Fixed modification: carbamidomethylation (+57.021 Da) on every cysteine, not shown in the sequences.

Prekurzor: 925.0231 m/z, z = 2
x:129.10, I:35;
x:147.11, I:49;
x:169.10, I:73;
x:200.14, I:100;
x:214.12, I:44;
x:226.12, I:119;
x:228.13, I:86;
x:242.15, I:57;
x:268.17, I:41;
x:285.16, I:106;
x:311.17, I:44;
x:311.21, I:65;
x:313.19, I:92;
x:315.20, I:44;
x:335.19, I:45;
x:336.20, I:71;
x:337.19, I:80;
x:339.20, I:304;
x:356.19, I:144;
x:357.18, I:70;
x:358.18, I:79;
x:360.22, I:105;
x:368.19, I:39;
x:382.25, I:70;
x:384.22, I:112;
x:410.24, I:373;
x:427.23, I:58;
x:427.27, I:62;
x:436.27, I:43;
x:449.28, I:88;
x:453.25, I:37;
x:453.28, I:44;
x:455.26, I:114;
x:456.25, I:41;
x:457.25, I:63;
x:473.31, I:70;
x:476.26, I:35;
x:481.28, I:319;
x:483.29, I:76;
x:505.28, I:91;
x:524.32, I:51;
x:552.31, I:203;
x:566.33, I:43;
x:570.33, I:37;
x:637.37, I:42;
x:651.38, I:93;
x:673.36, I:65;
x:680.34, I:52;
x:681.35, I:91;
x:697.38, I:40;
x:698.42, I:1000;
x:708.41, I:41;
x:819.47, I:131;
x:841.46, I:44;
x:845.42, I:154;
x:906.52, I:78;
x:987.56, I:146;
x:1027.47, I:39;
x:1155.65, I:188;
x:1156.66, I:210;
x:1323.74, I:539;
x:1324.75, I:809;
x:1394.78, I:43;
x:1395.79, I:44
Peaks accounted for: y1 +K (147.11) | y3 +PA (315.20) | y5 +PA (483.29) | y7 +PA (651.38) | y9 +PA (819.47) | y11 +PA (987.56) | y13 +PA (1155.65) | y15 +PA (1323.74) | y16 +A (1394.78) | b3 +VAA (242.15) | b4 +A (313.19) | b5 +A (384.22) | b6 +A (455.26) | y1-H2O (129.10) | y2-H2O (200.14) | a6 (427.27) | int. AAA (214.12) | int. AAAA (285.16) | int. AAAP (311.17) | int. APAP (337.19) | int. PAPAPA (505.28) | y13 13C (1156.66) | y15 13C (1324.75) | y16 13C (1395.79)
Best candidate: VAAAAAAPAPAPAPAPAPAPAK
Probability correct: 0.99
Modifications: none; Elemental formula: C85H137N23O23; Calculated mass: 1848.0258 Da; Intensity explained: 43%; Source protein: Myosin light chain 1/3, skeletal muscle isoform (MYL1, P05976); Measured neutral mass: 1848.032 Da

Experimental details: Taxonomy: Homo sapiens. Conditions of this sample: clinical group: histologically normal; time: adult; material: esophagus; extract: basic reversed-phase peptide fractionation; method: basic reversed-phase fractionation, LTQ Orbitrap Velos; fraction: 06. Fragmentation = HCD.